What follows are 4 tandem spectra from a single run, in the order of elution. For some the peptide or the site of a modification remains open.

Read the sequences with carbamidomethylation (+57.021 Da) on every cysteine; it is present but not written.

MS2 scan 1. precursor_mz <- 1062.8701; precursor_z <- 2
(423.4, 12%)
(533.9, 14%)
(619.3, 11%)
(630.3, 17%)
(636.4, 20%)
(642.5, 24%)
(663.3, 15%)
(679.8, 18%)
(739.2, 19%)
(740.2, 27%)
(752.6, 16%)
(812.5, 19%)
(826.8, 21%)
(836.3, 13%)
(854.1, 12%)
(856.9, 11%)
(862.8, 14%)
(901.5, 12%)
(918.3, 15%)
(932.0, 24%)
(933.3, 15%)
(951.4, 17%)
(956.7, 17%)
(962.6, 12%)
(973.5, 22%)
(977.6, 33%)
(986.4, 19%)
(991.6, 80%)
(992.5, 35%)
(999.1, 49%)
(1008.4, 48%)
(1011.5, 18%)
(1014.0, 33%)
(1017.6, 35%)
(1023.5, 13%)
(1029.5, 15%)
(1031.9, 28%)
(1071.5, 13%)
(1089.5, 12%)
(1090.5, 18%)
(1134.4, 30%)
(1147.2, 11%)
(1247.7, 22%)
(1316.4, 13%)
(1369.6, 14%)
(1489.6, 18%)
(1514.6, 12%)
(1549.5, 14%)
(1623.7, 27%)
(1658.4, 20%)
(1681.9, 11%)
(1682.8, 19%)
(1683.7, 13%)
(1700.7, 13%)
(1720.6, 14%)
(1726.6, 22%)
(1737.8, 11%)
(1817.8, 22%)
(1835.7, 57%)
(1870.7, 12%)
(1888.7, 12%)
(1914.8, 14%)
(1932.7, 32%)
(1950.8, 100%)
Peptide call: VHTECCHGDLLECADDR and a calcium ion in place of two protons (+37.947 Da), position not fixed by the fragments [90%]
Marked peaks:
ion	m/z
y5	636.4
y8	991.6
y15	1888.7
b9	1134.4
b12	1489.6
b14	1720.6
b15	1835.7
b16	1950.8
y5-17	619.3
y8-18	973.5
y15-18	1870.7
b15-18	1817.8
y8 M+1	992.5

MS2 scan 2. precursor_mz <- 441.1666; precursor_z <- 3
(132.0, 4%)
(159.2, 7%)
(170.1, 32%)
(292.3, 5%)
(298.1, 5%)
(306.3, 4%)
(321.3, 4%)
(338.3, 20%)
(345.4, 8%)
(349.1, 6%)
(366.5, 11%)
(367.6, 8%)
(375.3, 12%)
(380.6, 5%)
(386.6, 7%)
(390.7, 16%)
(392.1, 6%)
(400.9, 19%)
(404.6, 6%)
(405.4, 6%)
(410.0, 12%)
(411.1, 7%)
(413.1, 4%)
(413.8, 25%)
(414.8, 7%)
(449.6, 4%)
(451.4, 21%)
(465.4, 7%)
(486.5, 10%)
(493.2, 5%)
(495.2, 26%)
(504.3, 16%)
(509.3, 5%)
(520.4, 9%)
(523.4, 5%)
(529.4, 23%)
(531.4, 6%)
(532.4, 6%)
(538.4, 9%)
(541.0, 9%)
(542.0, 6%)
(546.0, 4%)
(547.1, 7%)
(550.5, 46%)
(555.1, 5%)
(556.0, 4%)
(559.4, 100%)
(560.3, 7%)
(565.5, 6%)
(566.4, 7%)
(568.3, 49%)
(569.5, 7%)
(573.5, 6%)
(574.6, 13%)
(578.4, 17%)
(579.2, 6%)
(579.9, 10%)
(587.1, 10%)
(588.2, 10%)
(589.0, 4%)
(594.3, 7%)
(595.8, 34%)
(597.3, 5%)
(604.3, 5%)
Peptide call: unknown

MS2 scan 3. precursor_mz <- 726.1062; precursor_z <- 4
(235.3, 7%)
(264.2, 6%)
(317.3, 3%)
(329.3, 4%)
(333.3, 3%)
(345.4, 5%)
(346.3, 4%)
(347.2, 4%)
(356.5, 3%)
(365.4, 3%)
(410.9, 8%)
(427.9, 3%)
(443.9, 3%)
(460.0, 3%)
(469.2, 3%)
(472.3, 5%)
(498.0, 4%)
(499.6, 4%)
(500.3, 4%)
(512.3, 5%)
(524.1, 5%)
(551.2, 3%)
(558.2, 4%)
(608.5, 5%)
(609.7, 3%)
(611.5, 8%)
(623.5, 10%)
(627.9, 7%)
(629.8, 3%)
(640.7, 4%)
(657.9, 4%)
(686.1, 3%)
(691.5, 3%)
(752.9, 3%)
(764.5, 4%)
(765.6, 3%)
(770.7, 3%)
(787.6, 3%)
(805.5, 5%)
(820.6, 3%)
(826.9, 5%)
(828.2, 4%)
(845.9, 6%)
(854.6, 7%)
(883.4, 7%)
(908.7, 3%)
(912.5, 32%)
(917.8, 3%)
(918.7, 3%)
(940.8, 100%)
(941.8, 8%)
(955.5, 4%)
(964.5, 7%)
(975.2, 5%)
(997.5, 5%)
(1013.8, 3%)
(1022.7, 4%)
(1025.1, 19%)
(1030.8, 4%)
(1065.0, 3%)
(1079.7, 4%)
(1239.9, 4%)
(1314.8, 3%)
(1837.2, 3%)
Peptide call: not identified

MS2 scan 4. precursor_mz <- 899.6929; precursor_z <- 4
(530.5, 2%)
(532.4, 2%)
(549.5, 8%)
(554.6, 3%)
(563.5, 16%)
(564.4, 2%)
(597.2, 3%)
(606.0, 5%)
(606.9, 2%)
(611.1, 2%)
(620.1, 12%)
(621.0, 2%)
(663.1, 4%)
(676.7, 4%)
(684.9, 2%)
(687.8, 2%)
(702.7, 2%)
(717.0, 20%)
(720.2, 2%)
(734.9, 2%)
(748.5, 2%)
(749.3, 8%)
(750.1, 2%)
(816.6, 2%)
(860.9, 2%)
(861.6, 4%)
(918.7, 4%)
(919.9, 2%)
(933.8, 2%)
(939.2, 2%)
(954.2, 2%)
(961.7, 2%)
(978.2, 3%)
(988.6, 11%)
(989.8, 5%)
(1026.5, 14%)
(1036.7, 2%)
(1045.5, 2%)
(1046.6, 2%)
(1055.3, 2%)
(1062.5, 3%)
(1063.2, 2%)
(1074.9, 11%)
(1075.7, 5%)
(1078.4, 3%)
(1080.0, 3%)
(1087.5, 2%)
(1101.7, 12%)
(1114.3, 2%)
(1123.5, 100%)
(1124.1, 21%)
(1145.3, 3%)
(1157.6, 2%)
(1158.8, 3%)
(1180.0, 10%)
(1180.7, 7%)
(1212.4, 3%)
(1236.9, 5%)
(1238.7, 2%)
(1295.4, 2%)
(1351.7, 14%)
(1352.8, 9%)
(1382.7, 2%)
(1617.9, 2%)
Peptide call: SGNTFRPEVHLLPPPSEELALNELVTLTCLAR, carrying a sodium ion in place of a proton (+21.982 Da) at an undetermined site [40%]
Marked peaks:
ion	m/z
y5	620.1
y16^2	933.8
y19^2	1074.9
y20^2	1123.5
y21^2	1180.0
b6	663.1
b9	988.6
b10^2	563.5
b11	1238.7
b12	1351.7
y18^2 or b28^3	1026.5
y5 M+1	621.0
b12 M+1	1352.8

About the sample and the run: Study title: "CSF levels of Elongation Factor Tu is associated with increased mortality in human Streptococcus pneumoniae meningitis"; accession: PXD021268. Sample origin: Homo sapiens. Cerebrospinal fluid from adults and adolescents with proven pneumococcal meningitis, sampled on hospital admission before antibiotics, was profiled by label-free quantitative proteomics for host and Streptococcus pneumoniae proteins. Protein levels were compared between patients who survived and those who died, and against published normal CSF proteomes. Recorded for this sample: material: cerebrospinal fluid; clinical group: pneumococcal meningitis; time: hospital admission, before antibiotics. enzyme=trypsin. Mass spectrometer: LTQ Orbitrap. Fragmentation method: CID. Fragment masses are of low resolution, good to about 0.5 m/z.